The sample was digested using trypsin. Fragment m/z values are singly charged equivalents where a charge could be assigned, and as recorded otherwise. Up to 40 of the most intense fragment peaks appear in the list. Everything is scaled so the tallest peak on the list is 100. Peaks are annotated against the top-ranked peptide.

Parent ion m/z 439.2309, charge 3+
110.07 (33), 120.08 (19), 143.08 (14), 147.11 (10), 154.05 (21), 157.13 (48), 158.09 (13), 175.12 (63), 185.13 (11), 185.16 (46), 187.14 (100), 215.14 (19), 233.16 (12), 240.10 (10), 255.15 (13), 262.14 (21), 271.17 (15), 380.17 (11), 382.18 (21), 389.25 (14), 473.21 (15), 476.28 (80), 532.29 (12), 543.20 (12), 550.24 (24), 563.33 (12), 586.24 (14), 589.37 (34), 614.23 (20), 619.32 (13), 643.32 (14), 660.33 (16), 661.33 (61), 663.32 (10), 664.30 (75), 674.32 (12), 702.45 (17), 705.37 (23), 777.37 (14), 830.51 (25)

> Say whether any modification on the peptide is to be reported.
Yep: oxidation on M2.

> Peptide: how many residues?
It contains 13 residues.

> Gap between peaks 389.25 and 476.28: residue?
Measured gap 87.03 versus residue mass 87.03: a match to serine (S).

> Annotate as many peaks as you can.
* 175.12 = y1+ +R
* 389.25 = y3+ +TL
* 476.28 = y4+ +S
* 589.37 = y5+ +I
* 702.45 = y6+ +L
* 830.51 = y8+ +GA
* 543.20 = b6+
* 614.23 = b7+ +A
* 158.09 = y1-NH3+
* 271.17 = y2-NH3+
* 550.24 = b7-CH4SO+
* 663.32 = b8-CH4SO+
* 586.24 = a7+
* 110.07 = H immonium

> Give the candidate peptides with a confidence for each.
1. SM[Oxidation]GGHGALISTLR 0.95

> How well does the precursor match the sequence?
The theoretical value, m/z 439.2311, yields a relative error of -0.4 ppm.